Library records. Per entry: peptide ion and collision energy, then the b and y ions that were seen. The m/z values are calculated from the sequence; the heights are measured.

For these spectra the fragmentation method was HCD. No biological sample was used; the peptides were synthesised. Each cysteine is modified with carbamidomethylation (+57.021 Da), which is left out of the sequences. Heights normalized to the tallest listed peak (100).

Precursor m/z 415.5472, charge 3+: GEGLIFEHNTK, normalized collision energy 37
888.4574 (13) [y7]; 775.3734 (100) [y6]; 628.3049 (56) [y5]; 499.2623 (100) [y4]; 388.1903 (29) [y6^2+]; 362.2034 (69) [y3]; 250.1348 (13) [y4^2+]; 248.1605 (19) [y2]
244.0928 (19) [b3]; 187.0713 (75) [b2]; 147.1128 (29) [y1]

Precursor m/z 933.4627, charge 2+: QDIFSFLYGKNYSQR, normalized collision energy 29
1622.8325 (5) [y13]; 1509.7485 (33) [y12]; 1362.6801 (53) [y11]; 1275.6481 (35) [y10]; 1199.6095 (2) [b10]; 1128.5796 (58) [y9]; 1015.4955 (100) [y8]; 1014.4931 (3) [b8]
869.4334 (8) [y14^2+]; 852.4323 (89) [y7]; 851.4298 (7) [b7]; 811.9199 (25) [y13^2+]; 795.4108 (12) [y6]; 755.3779 (30) [y12^2+]; 738.3457 (9) [b6]; 681.8437 (14) [y11^2+]
667.3158 (27) [y5]; 638.3276 (9) [y10^2+]; 591.2773 (9) [b5]; 564.7935 (5) [y9^2+]; 553.2729 (11) [y4]; 508.2514 (4) [y8^2+]; 504.2453 (11) [b4]; 390.2096 (12) [y3]
357.1768 (54) [b3]; 303.1775 (4) [y2]; 244.0928 (53) [b2]; 175.1190 (14) [y1]

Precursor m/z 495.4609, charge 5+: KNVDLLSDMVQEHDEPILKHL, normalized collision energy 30
964.5462 (2) [y8]; 895.9407 (4) [y15^2+]; 852.4247 (7) [y14^2+]; 849.5193 (2) [y7]; 794.9113 (22) [y13^2+]; 729.3910 (37) [y12^2+]; 683.4086 (11) [b6]; 679.8568 (23) [y11^2+]
655.3192 (4) [b17^3+]; 623.4239 (2) [y5]; 615.8275 (9) [y10^2+]; 597.6296 (17) [y15^3+]; 570.3246 (100) [b5]; 568.6189 (8) [y14^3+]; 551.3062 (9) [y9^2+]; 530.2766 (14) [y13^3+]
510.3398 (9) [y4]; 486.5964 (8) [y12^3+]; 482.7767 (2) [y8^2+]; 457.2405 (29) [b4]; 425.2633 (1) [y7^2+]; 397.2558 (6) [y3]; 385.7240 (3) [b7^2+]; 360.7420 (13) [y6^2+]
342.2136 (7) [b3]; 269.1608 (33) [y2]; 243.1452 (3) [b2]; 132.1019 (15) [y1]

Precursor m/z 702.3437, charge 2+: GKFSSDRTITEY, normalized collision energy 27
1222.6062 (12) [b11]; 1218.5637 (100) [y10]; 1093.5636 (19) [b10]; 1071.4952 (73) [y9]; 992.5160 (41) [b9]; 984.4633 (27) [y8]; 897.4312 (9) [y7]; 879.4319 (7) [b8]
782.4043 (11) [y6]; 778.3842 (5) [b7]; 673.8329 (6) [y11^2+]; 626.3032 (1) [y5]; 622.2831 (6) [b6]; 611.8068 (82) [b11^2+]; 609.7855 (2) [y10^2+]; 547.2855 (24) [b10^2+]
507.2562 (2) [b5]; 496.7616 (9) [b9^2+]; 420.2242 (9) [b4]; 412.1714 (14) [y3]; 333.1921 (23) [b3]; 311.1237 (7) [y2]; 186.1237 (64) [b2]; 182.0812 (13) [y1]

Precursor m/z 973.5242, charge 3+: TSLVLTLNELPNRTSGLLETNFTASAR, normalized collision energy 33
1467.7438 (9) [y14]; 1366.6962 (14) [y13]; 1365.7429 (5) [y25^2+]; 1309.2008 (20) [y24^2+]; 1279.6641 (8) [y12]; 1259.6666 (67) [y23^2+]; 1222.6426 (5) [y11]; 1203.1246 (90) [y22^2+]
1152.6007 (41) [y21^2+]; 1109.5586 (16) [y10]; 1096.0587 (57) [y20^2+]; 1039.0372 (19) [y19^2+]; 996.4745 (20) [y9]; 974.5160 (100) [y18^2+]; 917.9739 (75) [y17^2+]; 869.4476 (6) [y16^2+]
867.4319 (31) [y8]; 812.4261 (5) [y15^2+]; 766.3842 (10) [y7]; 652.3413 (10) [y6]; 640.3357 (2) [y12^2+]; 555.2829 (2) [y10^2+]; 514.3235 (5) [b5]; 505.2729 (12) [y5]
404.2252 (7) [y4]; 401.2395 (28) [b4]; 333.1881 (5) [y3]; 302.1711 (49) [b3]; 246.1561 (5) [y2]; 189.0870 (20) [b2]; 175.1190 (32) [y1]